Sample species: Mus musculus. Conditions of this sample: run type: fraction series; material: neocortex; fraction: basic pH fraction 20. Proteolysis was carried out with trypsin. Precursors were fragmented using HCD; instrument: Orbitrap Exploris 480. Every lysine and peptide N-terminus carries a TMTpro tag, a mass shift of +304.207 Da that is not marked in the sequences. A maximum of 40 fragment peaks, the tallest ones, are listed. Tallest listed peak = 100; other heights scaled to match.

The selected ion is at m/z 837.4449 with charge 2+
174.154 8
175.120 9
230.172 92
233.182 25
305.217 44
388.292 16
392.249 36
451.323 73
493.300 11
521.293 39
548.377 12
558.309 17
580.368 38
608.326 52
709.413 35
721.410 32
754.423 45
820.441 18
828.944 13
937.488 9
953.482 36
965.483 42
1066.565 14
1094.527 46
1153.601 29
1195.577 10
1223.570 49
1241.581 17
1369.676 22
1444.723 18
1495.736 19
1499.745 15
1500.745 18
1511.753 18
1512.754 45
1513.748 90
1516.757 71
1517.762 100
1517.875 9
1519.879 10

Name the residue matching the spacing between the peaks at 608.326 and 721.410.
Subtraction gives 113.084, which matches the residue mass of leucine or isoleucine (L/I) (113.084).

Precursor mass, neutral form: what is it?
(m/z − 1.00728) × 2 = 1672.875 Da.

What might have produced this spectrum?
1) SESLDEEEK: 99%

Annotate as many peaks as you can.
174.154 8 ?
175.120 9 ?
230.172 92 ?
233.182 25 ?
305.217 44 whole tag
388.292 16 ?
392.249 36 b1
451.323 73 y1
493.300 11 a2
521.293 39 b2
548.377 12 ?
558.309 17 ?
580.368 38 y2
608.326 52 b3
709.413 35 y3
721.410 32 b4
754.423 45 ?
820.441 18 y4-18
828.944 13 ?
937.488 9 a6
953.482 36 y5
965.483 42 b6
1066.565 14 y6
1094.527 46 b7
1153.601 29 y7
1195.577 10 a8
1223.570 49 b8
1241.581 17 ?
1369.676 22 ?
1444.723 18 ?
1495.736 19 ?
1499.745 15 ?
1500.745 18 ?
1511.753 18 ?
1512.754 45 ?
1513.748 90 ?
1516.757 71 ?
1517.762 100 ?
1517.875 9 ?
1519.879 10 ?

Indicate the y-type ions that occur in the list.
y1, y2, y3, y5, y6 and y7.